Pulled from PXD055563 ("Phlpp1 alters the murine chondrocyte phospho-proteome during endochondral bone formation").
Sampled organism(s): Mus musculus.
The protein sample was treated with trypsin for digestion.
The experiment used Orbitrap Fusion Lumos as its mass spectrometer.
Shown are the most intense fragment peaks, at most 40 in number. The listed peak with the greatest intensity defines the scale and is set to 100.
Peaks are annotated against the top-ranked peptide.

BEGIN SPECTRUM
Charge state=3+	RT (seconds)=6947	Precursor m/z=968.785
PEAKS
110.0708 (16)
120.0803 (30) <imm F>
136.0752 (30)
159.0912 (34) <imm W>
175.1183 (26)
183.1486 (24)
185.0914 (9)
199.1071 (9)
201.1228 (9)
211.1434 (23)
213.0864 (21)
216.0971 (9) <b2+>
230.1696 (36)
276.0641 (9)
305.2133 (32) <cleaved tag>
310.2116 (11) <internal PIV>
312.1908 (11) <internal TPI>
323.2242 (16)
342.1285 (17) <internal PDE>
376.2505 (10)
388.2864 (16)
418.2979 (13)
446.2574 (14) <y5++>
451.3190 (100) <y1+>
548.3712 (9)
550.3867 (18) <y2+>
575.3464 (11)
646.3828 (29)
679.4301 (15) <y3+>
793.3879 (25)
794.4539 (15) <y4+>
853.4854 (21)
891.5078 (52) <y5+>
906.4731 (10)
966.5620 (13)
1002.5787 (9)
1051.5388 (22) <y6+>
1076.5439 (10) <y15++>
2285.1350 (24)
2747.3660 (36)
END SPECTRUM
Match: TNDC(+57.02)DFVFEWETPIVC(+57.02)PDEVK(+304.21), probability 90%
Calculated mass: 2903.3318 Da
Explained intensity: 46%
Bonds covered: 8 of 20
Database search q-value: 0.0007
Protein: Cation-independent mannose-6-phosphate receptor (Igf2r, Q07113)
Position in protein: 1773-1793
Organism: Mus musculus
Measured neutral mass: 2903.333 Da
Order not fixed by the main ion series: T1-N2, D3-F6, V7-V15